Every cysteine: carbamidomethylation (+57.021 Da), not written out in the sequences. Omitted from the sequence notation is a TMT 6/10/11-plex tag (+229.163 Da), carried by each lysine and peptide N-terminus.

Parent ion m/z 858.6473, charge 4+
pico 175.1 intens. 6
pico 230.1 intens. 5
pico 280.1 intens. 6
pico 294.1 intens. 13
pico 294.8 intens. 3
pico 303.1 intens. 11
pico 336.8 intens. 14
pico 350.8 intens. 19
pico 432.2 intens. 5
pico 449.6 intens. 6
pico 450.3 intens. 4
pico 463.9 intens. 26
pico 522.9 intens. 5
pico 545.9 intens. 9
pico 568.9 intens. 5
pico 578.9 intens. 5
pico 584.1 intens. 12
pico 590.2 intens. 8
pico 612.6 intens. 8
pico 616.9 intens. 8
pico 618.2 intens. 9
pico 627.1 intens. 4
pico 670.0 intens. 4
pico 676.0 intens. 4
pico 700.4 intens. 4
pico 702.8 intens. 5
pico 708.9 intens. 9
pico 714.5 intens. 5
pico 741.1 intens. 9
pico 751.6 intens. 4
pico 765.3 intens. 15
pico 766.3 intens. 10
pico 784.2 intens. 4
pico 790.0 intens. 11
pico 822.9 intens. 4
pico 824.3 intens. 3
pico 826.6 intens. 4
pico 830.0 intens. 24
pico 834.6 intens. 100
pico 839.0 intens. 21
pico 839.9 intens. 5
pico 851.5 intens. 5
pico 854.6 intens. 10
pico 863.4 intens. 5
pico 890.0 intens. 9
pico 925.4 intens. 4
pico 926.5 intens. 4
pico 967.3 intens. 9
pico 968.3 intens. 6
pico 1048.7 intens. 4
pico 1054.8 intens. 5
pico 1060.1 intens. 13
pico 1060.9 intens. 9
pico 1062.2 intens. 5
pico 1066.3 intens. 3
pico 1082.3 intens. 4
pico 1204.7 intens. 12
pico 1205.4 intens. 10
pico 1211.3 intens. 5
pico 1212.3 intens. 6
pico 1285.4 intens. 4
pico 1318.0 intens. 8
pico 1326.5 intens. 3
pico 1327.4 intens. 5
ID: KLPEPLSWRS(ph)DEEDEDSDFGEEQR
Estimated confidence: likely
Other contenders: KLPEPLS(ph)WRSDEEDEDSDFGEEQR, unlikely
The peaks do not settle the modification site.
Measured neutral mass: 3430.560 Da
Peak annotations (best match): 175.1 [y1]; 294.1 [b1(2+)]; 303.1 [y2]; 350.8 [b2(2+)]; 432.2 [y3]; 463.9 [b4(2+)]; 568.9 [b6(2+)]; 612.6 [b7(2+)]; 618.2 [y5]; 700.4 [b2]; 741.1 [b14(3+)]; 765.3 [y6]; 790.0 [b16-H3PO4(3+)]; 834.6 [precursor-H3PO4(4+)]; 863.4 [y7-NH3]; 890.0 [b18(3+)]; 967.3 [y8]; 968.3 [y8 M+1]; 1062.2 [b14-H3PO4(2+)]; 1082.3 [y9]; 1205.4 [y19(2+)]; 1211.3 [y10]; 1285.4 [b18-H3PO4(2+)]; 1318.0 [y21(2+)]; 1326.5 [y11]

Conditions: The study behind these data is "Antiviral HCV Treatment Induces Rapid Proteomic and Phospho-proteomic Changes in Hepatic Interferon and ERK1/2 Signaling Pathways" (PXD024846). The sample was sourced from Homo sapiens. Sample details: material: liver biopsy; clinical group: chronic hepatitis C virus infection; treatment: before and after direct-acting antiviral therapy mixed in TMT plex. What were the spectra measured on? Orbitrap Fusion. Expect fragment mass errors of up to 0.5 m/z.